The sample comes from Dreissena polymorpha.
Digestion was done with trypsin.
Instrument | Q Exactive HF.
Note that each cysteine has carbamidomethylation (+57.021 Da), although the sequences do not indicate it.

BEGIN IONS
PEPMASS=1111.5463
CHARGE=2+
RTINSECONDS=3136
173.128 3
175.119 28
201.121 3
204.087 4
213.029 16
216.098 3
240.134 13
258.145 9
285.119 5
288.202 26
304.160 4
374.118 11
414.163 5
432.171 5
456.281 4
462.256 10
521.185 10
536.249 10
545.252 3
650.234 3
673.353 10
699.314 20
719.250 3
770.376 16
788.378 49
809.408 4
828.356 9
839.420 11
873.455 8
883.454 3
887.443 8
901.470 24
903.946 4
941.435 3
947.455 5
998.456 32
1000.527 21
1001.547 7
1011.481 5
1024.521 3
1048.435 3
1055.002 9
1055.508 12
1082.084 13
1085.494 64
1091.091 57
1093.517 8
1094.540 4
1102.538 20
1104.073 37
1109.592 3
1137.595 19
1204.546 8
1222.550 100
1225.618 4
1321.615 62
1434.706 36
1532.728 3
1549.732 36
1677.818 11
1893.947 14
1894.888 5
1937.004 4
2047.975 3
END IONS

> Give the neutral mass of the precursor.
From (m/z − 1.00728) × 2 we get 2221.078 Da.

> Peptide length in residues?
20 residues.

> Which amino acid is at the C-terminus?
Arginine, R.

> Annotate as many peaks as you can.
- 175.12: y1
- 304.16: y2
- 536.25: y4
- 699.31: y5
- 828.36: y6
- 941.44: y7
- 998.46: y8
- 1085.49: y9
- 1222.55: y10
- 1321.62: y11
- 1434.71: y12
- 1549.73: y13
- 1677.82: y14
- 839.42: y14^2
- 903.95: y15^2
- 947.46: y16^2
- 1011.48: y18^2
- 1055.00: y19^2
- 201.12: b2
- 258.15: b3
- 545.25: b6
- 673.35: b7
- 788.38: b8
- 901.47: b9
- 1000.53: b10
- 1137.60: b11
- 2047.98: b19
- 1204.55: y10-H2O
- 1532.73: y13-NH3
- 240.13: b3-H2O
- 770.38: b8-H2O
- 883.45: b9-H2O
- 173.13: a2
- 1109.59: a11
- 1102.54: precursor-H2O^2
- 216.10: internal SGA
- 456.28: internal KDIV
- 1055.51: y19^2 M+1

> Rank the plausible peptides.
- ISGASEKDIVHSGLEYTMER, probability 0.99

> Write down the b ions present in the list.
b2, b3, b6, b7, b8, b9, b10, b11 and b19.

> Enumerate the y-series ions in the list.
y1, y2, y4, y5, y6, y7, y8, y9, y10, y11, y12, y13, y14, y15, y16, y18 and y19.

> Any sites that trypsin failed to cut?
The peptide has 1, after K7.

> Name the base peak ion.
The signal at m/z 1222.550 corresponds to y10, namely the last 10 residues (HSGLEYTMER), charge 1+.